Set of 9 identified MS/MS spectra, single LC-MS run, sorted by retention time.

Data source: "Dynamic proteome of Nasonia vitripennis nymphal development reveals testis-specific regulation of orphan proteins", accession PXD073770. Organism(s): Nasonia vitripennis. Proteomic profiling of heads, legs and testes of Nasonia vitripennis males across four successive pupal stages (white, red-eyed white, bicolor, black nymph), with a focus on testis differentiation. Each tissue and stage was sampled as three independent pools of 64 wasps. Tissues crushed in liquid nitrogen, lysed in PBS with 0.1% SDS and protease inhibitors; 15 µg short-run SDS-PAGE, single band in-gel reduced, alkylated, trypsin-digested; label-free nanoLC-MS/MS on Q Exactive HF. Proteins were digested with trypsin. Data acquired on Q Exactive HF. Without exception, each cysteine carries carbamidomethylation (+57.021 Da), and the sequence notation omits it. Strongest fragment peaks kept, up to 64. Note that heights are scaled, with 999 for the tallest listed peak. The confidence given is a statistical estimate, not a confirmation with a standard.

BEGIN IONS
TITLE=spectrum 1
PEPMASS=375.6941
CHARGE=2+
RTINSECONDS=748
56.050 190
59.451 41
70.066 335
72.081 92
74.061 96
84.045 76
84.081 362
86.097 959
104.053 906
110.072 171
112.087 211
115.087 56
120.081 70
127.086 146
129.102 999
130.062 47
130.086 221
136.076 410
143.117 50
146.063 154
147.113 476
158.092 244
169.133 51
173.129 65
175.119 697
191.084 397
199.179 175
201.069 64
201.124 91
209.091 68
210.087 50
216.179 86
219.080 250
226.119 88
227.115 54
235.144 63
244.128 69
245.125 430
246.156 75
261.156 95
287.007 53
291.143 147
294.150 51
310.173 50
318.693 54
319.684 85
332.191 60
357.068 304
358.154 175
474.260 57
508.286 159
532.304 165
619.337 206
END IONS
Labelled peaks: y1 (147.113) | y2 (261.156) | y3 (332.191) | y5 (532.304) | y6 (619.337) | y6²⁺ (310.173) | b2 (219.080) | y1-H2O (129.102) | y1-NH3 (130.086) | y2-NH3 (244.128) | b2-H2O (201.069) | a2 (191.084) | imm(K-NH3) (84.081) | imm(L/I) (86.097) | imm(M) (104.053)
Ranking: {"MSSLANK": "98%"}
Elemental formula: C30H55N9O11S
Calculated monoisotopic mass: 749.3742 Da
Organism: Nasonia vitripennis

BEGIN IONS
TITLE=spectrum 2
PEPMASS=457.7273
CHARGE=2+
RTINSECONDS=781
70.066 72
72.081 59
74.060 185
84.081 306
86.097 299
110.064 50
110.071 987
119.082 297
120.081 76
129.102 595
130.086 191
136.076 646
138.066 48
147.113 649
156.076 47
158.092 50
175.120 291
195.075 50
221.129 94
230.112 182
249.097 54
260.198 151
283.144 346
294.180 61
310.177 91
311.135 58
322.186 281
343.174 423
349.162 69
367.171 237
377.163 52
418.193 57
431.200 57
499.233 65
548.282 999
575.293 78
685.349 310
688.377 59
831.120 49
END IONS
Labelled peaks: y1 (175.120) | y2 (322.186) | y4 (548.282) | y5²⁺ (343.174) | b2 (230.112) | b3 (367.171) | y1-NH3 (158.092) | b3-H2O (349.162) | a1 (74.060) | imm(P) (70.066) | imm(H) (110.071) | imm(F) (120.081)
Ranking: {"TQHPEFR": "98%"}
Elemental formula: C40H59N13O12
Calculated monoisotopic mass: 913.4406 Da
Organism: Nasonia vitripennis

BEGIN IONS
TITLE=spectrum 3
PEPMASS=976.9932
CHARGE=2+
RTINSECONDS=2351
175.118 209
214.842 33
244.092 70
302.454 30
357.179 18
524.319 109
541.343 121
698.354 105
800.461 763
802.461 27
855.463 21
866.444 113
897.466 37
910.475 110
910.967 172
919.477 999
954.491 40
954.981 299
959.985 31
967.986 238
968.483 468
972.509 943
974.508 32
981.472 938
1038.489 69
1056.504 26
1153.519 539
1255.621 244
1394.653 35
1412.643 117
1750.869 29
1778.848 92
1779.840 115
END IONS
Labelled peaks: y1 (175.118) | y5 (541.343) | y8 (800.461) | y10 (972.509) | y13 (1255.621) | y18²⁺ (919.477) | b2 (244.092) | b3 (357.179) | b6 (698.354) | b8 (866.444) | b9 (981.472) | b10 (1038.489) | b11 (1153.519) | b14 (1412.643) | b18 (1778.848) | y5-NH3 (524.319) | y10-H2O (954.491) | y18-H2O²⁺ (910.475) | y18-NH3²⁺ (910.967) | a18 (1750.869) | precursor-H2O²⁺ (967.986) | precursor-NH3²⁺ (968.483) | b18 iso1 (1779.840)
Ranking: {"DQLGQRPADGDTGTPGLVR": "99%"}
Elemental formula: C80H133N27O30
Calculated monoisotopic mass: 1951.9712 Da

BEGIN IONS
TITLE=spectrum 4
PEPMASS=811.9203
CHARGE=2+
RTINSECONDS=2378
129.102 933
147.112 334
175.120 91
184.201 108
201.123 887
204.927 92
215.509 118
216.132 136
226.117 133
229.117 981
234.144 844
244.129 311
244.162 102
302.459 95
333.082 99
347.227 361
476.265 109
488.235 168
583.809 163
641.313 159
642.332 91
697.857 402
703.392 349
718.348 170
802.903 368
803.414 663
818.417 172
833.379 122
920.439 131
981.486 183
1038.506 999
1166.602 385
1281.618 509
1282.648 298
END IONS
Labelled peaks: y1 (147.112) | y2 (234.144) | y3 (347.227) | y4 (476.265) | y6 (703.392) | y7 (818.417) | y8 (981.486) | y9 (1038.506) | y10 (1166.602) | y10²⁺ (583.809) | y11 (1281.618) | y11²⁺ (641.313) | y12²⁺ (697.857) | b2 (229.117) | b8 (920.439) | y1-H2O (129.102) | y2-H2O (216.132) | a2 (201.123) | precursor-H2O²⁺ (802.903) | DK internal (244.129)
Ranking: {"EVIDKGYDVQEISK": "99%"}
Elemental formula: C71H115N17O26
Calculated monoisotopic mass: 1621.8199 Da
Organism: Nasonia vitripennis

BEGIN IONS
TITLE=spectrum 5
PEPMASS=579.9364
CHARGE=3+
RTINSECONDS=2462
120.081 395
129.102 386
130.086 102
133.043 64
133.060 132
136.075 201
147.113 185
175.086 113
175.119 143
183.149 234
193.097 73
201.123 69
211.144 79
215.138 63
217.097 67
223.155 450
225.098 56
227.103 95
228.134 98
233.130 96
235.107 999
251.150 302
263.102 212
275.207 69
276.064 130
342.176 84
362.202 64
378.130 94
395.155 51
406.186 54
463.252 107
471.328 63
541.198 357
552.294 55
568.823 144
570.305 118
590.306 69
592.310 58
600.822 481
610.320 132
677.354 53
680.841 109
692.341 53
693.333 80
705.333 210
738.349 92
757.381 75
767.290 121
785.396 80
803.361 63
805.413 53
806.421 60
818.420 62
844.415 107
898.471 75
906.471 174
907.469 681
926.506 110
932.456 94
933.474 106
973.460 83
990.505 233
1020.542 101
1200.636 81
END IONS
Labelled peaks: y1 (147.113) | y2 (275.207) | y4 (471.328) | y8 (933.474) | y9 (990.505) | y10²⁺ (552.294) | y11 (1200.636) | y11²⁺ (600.822) | y12²⁺ (680.841) | y13²⁺ (738.349) | b2 (263.102) | b3 (378.130) | y1-H2O (129.102) | y1-NH3 (130.086) | y9-CH4SO (926.506) | y11-CH4SO²⁺ (568.823) | y11-NH3²⁺ (592.310) | y14-NH3²⁺ (803.361) | a2 (235.107) | imm(F) (120.081) | imm(C(cam)) (133.043)
Ranking: {"DFDCPLGSNM[+15.9949]NPVKK": "99%"}
Elemental formula: C73H116N20O25S2
Calculated monoisotopic mass: 1736.7862 Da
Organism: Nasonia vitripennis

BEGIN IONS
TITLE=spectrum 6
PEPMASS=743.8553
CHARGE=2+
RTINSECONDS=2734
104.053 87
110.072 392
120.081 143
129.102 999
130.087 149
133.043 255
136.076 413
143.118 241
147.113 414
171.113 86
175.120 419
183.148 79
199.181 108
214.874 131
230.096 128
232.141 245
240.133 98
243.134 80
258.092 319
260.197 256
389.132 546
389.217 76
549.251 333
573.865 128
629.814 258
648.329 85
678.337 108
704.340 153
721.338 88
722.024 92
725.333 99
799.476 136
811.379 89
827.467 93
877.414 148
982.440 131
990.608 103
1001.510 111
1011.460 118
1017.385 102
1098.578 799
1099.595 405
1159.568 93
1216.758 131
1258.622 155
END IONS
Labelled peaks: y1 (147.113) | y2 (260.197) | y7 (827.467) | y9 (1001.510) | y10 (1098.578) | y11 (1258.622) | y11²⁺ (629.814) | y12²⁺ (678.337) | b3 (389.132) | b9 (1017.385) | y1-H2O (129.102) | y1-NH3 (130.087) | imm(M) (104.053) | imm(C(cam)) (133.043)
Ranking: {"MPCPSSDQNPILK": "99%"}
Elemental formula: C62H103N17O21S2
Calculated monoisotopic mass: 1485.6956 Da
Organism: Nasonia vitripennis

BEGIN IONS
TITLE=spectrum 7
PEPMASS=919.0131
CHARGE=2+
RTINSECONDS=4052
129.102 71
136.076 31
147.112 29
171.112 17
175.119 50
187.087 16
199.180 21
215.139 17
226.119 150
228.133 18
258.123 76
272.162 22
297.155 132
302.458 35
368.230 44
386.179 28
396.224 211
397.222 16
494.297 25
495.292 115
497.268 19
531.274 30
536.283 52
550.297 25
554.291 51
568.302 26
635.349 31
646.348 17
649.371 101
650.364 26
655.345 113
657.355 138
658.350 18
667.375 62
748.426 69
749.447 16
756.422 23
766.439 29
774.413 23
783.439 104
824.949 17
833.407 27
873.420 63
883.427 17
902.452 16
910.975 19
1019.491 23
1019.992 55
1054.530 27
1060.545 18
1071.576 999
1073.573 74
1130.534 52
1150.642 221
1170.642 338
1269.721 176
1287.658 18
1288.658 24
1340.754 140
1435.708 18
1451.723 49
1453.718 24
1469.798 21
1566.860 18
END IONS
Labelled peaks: y1 (175.119) | y6 (646.348) | y7 (774.413) | y10 (1071.576) | y10²⁺ (536.283) | y11 (1170.642) | y12 (1269.721) | y12²⁺ (635.349) | y13 (1340.754) | y15²⁺ (783.439) | b2 (171.112) | b3 (272.162) | b5 (497.268) | b6 (568.302) | b7 (667.375) | b8 (766.439) | y16-H2O²⁺ (824.949) | b6-H2O (550.297) | b7-H2O (649.371) | b8-H2O (748.426) | PQ internal (226.119) | PQA internal (297.155) | PQAV internal (396.224) | PQAVV internal (495.292) | PSLQAG internal (554.291)
Ranking: {"IGTPQAVVPSLQAGTELR": "99%"}
Elemental formula: C80H137N23O26
Calculated monoisotopic mass: 1836.0105 Da
Organism: Nasonia vitripennis

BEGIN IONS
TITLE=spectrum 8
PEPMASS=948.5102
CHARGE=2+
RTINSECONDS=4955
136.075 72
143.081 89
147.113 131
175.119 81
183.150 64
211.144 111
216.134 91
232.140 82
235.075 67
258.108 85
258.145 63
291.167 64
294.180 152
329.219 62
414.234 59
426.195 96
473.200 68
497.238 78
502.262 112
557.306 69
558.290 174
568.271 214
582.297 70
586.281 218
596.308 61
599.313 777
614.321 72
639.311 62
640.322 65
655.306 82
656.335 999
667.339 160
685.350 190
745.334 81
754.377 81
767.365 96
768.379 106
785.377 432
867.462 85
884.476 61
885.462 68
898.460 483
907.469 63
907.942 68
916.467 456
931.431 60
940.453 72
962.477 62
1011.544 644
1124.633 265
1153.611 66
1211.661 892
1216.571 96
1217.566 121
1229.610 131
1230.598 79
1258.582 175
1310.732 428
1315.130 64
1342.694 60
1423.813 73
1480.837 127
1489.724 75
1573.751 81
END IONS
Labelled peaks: y1 (147.113) | y3 (291.167) | y5 (502.262) | y6 (599.313) | y7 (656.335) | y8 (785.377) | y9 (898.460) | y10 (1011.544) | y11 (1124.633) | y12 (1211.661) | y13 (1310.732) | y14 (1423.813) | y15 (1480.837) | b2 (143.081) | b6 (473.200) | b7 (586.281) | b8 (685.350) | b10 (885.462) | y7-NH3 (639.311) | y8-H2O (767.365) | b7-H2O (568.271) | b8-H2O (667.339) | b9-H2O (754.377) | b10-H2O (867.462) | a7 (558.290) | AEG internal (258.108) | SGL internal (258.145)
Ranking: {"AAEGSGLVSILLEGPPNSGK": "99%"}
Elemental formula: C82H138N22O29
Calculated monoisotopic mass: 1895.0000 Da

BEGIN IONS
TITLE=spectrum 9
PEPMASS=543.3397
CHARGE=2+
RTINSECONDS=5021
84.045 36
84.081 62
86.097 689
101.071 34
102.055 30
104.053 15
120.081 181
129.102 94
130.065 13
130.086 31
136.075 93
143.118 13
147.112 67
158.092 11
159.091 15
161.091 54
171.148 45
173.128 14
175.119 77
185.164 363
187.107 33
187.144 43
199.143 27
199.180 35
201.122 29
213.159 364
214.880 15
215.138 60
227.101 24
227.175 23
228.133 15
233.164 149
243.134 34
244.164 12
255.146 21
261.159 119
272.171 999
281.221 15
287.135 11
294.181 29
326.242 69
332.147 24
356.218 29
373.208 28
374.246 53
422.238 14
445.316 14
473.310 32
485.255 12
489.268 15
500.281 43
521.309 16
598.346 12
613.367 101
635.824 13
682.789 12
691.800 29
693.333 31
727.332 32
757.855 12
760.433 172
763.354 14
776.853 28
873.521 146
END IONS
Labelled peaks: y1 (175.119) | y2 (272.171) | y4 (500.281) | y5 (613.367) | y6 (760.433) | y7 (873.521) | b2 (213.159) | b3 (326.242) | b4 (473.310) | y1-NH3 (158.092) | y2-NH3 (255.146) | a2 (185.164) | a4 (445.316) | LI-CO internal (199.180) | LI internal (227.175) | IF-CO internal (233.164) | IF internal (261.159) | FLID internal (489.268) | imm(L/I) (86.097) | imm(F) (120.081)
Ranking: {"LVIFLIDPR": "99%"}
Elemental formula: C53H88N12O12
Calculated monoisotopic mass: 1084.6645 Da
Organism: Nasonia vitripennis